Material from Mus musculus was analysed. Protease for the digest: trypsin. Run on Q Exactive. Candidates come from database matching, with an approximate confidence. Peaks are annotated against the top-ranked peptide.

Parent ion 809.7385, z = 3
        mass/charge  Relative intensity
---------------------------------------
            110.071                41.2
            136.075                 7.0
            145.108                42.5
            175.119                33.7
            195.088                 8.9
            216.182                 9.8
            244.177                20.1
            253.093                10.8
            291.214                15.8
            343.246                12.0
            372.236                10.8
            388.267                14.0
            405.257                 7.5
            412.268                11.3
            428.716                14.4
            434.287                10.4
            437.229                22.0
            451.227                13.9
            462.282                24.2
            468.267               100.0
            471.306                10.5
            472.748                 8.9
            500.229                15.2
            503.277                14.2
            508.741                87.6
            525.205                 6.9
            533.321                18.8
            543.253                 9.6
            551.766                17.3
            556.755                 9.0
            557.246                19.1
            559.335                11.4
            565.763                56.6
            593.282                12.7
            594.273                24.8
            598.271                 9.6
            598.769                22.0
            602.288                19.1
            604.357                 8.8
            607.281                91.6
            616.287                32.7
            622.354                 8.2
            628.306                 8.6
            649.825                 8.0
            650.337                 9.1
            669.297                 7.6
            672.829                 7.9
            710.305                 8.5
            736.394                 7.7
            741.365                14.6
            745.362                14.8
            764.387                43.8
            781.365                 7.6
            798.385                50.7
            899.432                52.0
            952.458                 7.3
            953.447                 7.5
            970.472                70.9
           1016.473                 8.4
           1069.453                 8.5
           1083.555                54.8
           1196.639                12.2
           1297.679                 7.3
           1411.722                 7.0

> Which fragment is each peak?
175.119 (y1+) | 468.267 (y4+) | 741.365 (y7+) | 798.385 (y8+) | 899.432 (y9+) | 970.472 (y10+) | 1083.555 (y11+) | 1196.639 (y12+) | 1297.679 (y13+) | 1411.722 (y14+) | 244.177 (b1+) | 343.246 (b2+) | 503.277 (b3+) | 764.387 (b5+) | 451.227 (b6++) | 1016.473 (b7+) | 508.741 (b7++) | 565.763 (b8++) | 616.287 (b9++) | 672.829 (b10++) | 781.365 (y8-NH3+) | 952.458 (y10-H2O+) | 953.447 (y10-NH3+) | 500.229 (b7-NH3++) | 556.755 (b8-H2O++) | 557.246 (b8-NH3++) | 607.281 (b9-H2O++) | 216.182 (a1+) | 736.394 (a5+) | 195.088 (internal GH) | 253.093 (internal HD) | 110.071 (imm(H)) | 145.108 (intact tag)

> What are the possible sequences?
  (itraq4)-VVC(cam)FNHDNTLLATGGTDGHVR, high

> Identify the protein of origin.
Guanine nucleotide-exchange factor SEC12 (Preb, Q9WUQ2), residues 159 to 179.